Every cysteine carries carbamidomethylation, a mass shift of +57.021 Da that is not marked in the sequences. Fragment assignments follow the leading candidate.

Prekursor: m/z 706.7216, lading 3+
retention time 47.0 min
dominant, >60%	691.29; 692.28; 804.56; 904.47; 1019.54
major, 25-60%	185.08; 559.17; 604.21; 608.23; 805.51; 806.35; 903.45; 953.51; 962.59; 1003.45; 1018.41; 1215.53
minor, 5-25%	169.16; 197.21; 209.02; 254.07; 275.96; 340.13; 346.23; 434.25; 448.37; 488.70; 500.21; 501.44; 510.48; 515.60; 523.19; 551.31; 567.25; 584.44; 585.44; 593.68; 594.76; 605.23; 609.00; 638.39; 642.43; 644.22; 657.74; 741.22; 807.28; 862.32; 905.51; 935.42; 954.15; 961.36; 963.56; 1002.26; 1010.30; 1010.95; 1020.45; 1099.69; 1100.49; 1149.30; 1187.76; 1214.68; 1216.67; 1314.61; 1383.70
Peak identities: nothing assigned
Possible identities: not identified

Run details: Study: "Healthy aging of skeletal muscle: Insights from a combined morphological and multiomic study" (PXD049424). Sample from Homo sapiens. Conditions of this sample: material: skeletal muscle biopsy; clinical group: healthy (no neuromuscular disorder); extract: whole tissue protein lysate, tryptic digest. For digestion, trypsin was used. The instrument in this experiment was Orbitrap Fusion Lumos; ions were fragmented by HCD. Fragment m/z values are accurate only to about 0.5.